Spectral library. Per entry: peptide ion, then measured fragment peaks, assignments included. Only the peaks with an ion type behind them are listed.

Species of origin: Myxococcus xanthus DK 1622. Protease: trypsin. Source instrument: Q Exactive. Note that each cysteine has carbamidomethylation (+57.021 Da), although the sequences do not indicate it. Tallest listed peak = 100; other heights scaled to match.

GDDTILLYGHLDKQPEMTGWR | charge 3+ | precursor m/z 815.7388
173.055 14 b2+
175.119 37 y1+
187.144 15 int TI-CO
199.180 17 int IL-CO
215.139 15 int TI
217.082 12 int DT
227.176 13 int IL
288.082 12 b3+
371.119 39 b4-H2O+
389.130 51 b4+
418.221 13 y3+
430.194 16 y7-NH3++
438.706 18 y7++
484.200 24 b5-H2O+
502.215 16 b5+
519.268 13 y4+
597.291 11 b6-H2O+
648.317 25 b12-H2O++
650.302 21 y5+
749.369 21 y12++
777.877 21 y13++
779.349 11 y6+
859.408 44 y14++
876.402 100 y7+
915.949 45 y15++
972.491 68 y16++
1004.471 18 y8+
1029.038 22 y17++
1132.551 21 y9+
1247.571 22 y10+
Reliability: highly likely